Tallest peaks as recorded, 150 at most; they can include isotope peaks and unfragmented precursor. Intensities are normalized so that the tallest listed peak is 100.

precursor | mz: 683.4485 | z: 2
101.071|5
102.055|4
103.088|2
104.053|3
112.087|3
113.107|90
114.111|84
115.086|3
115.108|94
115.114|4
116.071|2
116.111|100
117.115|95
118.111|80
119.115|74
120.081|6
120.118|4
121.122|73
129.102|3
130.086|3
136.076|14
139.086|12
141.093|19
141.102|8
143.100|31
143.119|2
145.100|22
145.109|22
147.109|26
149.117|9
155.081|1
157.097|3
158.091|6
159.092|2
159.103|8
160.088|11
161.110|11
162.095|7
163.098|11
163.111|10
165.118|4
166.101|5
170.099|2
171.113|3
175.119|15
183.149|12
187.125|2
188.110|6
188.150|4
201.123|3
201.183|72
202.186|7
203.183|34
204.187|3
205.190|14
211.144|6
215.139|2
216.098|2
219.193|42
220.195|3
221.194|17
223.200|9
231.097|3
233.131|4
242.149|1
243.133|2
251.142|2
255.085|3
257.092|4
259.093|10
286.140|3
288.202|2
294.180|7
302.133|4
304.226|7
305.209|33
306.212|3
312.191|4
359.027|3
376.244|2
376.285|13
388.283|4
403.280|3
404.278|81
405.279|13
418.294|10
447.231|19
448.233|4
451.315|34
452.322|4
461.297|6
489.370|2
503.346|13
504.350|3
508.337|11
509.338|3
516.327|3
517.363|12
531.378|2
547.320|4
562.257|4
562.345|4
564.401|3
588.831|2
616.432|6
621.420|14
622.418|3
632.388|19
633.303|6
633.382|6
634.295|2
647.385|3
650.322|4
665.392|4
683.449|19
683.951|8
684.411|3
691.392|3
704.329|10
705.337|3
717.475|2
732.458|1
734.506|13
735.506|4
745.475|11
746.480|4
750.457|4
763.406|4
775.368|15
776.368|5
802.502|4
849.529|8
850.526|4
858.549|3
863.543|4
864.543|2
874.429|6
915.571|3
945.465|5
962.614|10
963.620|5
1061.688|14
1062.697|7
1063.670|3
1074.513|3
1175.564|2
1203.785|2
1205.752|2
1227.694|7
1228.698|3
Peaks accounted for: y1 = 451.315; y2 = 508.337; y3 = 621.420; y4 = 750.457; y5 = 863.543; y6 = 962.614; b1 = 404.278; b2 = 503.346; b3 = 616.432; b4 = 745.475; b5 = 858.549; b6 = 915.571; y4-H2O = 732.458; a1 = 376.285; a4 = 717.475; prec²⁺ = 683.449; imm(E) = 102.055; whole tag = 305.209; reporter = 113.107; reporter = 114.111; reporter = 115.108; reporter = 115.114; reporter = 116.111; reporter = 117.115; reporter = 118.111; reporter = 119.115; reporter = 120.118; reporter = 121.122; whole tag iso1 = 306.212; b1 iso1 = 405.279; y1 iso1 = 452.322; b2 iso1 = 504.350; y2 iso1 = 509.338; y3 iso1 = 622.418; prec²⁺ iso1 = 683.951; b4 iso1 = 746.480; y5 iso1 = 864.543; y6 iso1 = 963.620
Match: [+304.2054]-VVLEIGK[+304.2054] (confident)
Modified residues: an iTRAQ 8-plex tag on the N-terminus and an iTRAQ 8-plex tag on K7
Elemental formula: C49[13C]14H112N14[15N]2O16
Monoisotopic mass: 1364.8853 Da
Precursor mass error: -2.1 ppm
Intensity explained: 54%
Backbone bonds with an ion: 6 of 6
From protein: Hydrogenase maturation factor HypA (hypA, B0JI48)
Protein positions: 26-32
Protein's organism: Microcystis aeruginosa

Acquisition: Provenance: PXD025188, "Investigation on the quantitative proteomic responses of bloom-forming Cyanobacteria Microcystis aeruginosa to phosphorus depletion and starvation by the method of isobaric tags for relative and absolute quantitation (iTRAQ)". Sampled organism(s): Microcystis aeruginosa. Recorded for this sample: strain: FACHB-905; material: cells; medium: BG-11 with varied phosphorus; time: 7 days; mixed conditions: phosphorus 5.4 mg/L (2 replicates), 0.054 mg/L (3 replicates), 0 mg/L (3 replicates); fraction: SCX fraction 6. Protease: trypsin. Instrument used: Q Exactive HF. Fragmentation used: HCD.